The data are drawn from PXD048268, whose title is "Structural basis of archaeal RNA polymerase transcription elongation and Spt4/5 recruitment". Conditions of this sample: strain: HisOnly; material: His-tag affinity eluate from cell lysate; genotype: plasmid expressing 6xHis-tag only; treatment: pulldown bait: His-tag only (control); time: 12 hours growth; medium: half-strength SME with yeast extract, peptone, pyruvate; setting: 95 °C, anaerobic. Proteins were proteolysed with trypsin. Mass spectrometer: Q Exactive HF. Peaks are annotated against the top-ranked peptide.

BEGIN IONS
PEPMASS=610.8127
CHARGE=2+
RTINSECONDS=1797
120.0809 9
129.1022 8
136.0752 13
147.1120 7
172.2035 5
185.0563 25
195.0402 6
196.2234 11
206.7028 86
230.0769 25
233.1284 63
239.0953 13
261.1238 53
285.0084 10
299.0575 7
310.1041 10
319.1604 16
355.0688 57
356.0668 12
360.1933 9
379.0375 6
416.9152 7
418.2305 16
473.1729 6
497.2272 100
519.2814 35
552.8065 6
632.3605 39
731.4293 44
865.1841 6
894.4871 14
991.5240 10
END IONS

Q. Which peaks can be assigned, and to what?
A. y1 147.1120, y3 319.1604, y4 418.2305, y5 519.2814, y6 632.3605, y7 731.4293, y8 894.4871, b2 230.0769, y1-H2O 129.1022, b3-NH3 310.1041, b4-NH3 473.1729, internal PYV 360.1933, imm Y 136.0752

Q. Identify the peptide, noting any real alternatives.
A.
* DNPYVITVGDK | confident, 99%